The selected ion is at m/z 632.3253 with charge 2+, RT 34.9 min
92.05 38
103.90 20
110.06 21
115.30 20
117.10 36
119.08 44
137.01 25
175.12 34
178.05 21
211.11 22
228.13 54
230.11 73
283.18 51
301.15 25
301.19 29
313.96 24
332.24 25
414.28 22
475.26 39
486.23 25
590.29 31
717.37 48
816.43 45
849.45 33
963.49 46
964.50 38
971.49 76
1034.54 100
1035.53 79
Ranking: {"TQAFVQNTQAR": 0.99}
PTMs: none; Elemental formula: C53H86N18O18; Monoisotopic mass: 1262.6367 Da; Precursor mass error: -0.6 ppm; Intensity explained: 36%; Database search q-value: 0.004; Measured neutral mass: 1262.636 Da; Stretches of unproven order: T1-Q2, Q6-N7, T8-A10
Assigned peaks: 175.12 (y1), 230.11 (b2), 301.15 (b3), 475.26 (y4), 717.37 (y6), 816.43 (y7), 963.49 (y8), 1034.54 (y9)

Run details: Metaproteomics of free-living bacterioplankton (0.2–3 µm) during a North Sea spring phytoplankton bloom, sampled at 7 am and 9 pm on three consecutive days to resolve semi-diurnal changes, plus single morning samples six days before and four days after to capture longer-term changes. Each filter was analysed in replicate by gel fractionation LC-MS/MS. Sample conditions: organism: bacterioplankton community (unclassified bacteria); material: seawater, 0.2-3 µm filter fraction (free-living bacteria); setting: coastal North Sea, 1 m depth, spring phytoplankton bloom; time: sampling day 7; time of day: 9 pm (late); fraction: gel slice 20. For digestion, trypsin was used. Fragment spectra were generated by HCD and measured on Q Exactive.